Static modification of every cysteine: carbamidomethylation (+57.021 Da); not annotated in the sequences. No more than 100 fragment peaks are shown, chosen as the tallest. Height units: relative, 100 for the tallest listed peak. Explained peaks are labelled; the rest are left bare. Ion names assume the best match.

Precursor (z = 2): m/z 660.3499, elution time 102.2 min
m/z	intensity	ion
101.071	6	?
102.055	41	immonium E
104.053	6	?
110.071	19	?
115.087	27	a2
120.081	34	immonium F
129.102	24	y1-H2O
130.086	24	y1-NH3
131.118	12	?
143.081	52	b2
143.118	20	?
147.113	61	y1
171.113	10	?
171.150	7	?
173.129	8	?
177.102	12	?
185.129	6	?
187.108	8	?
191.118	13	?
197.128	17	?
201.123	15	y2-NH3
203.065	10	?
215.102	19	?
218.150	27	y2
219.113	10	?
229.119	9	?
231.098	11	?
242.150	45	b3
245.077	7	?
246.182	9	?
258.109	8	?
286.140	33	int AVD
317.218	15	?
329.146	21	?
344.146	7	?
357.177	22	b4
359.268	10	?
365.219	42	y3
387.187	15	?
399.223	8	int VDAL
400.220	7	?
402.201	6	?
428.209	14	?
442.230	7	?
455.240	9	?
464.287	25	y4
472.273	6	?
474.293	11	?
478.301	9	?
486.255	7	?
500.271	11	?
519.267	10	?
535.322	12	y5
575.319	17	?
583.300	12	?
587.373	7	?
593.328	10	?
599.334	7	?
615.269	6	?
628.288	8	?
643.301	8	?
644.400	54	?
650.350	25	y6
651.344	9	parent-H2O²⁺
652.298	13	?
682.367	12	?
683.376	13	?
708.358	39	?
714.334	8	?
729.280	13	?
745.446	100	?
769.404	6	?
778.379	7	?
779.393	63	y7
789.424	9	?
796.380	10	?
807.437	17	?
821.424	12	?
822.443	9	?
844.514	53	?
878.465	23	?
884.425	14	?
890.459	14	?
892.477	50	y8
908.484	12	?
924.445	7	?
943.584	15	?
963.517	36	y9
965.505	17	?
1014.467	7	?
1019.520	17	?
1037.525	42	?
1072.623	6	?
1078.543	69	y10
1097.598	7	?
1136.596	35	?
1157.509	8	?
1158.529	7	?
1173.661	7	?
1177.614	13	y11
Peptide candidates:
#1 AAVDALEDAVFAK, very likely
Modifications: none | Chemical formula: C59H94N14O20 | Theoretical neutral mass: 1318.6769 Da | Cleavages seen: 11 of 12 | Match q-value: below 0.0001 | Protein: Uncharacterized protein (RL2163, Q1MHB0) | Residues: 53-65 | Stretches of unproven order: none
Further peaks fit a co-eluting peptide: IQVEHTVTEVVTGIDIVK (3+, m/z 660.70): y2 246.182, y3 359.268, y4 474.293, y5 587.373, y6 644.400, y7 745.446, b7 807.437, y8 844.514, b8 908.484, y9 943.584, b9 1037.525, y10 1072.623, b10 1136.596

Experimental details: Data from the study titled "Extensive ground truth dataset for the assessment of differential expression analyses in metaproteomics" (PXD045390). Proteolysis: trypsin. The measurements used Orbitrap Exploris 480 as the mass spectrometer and HCD for fragmentation.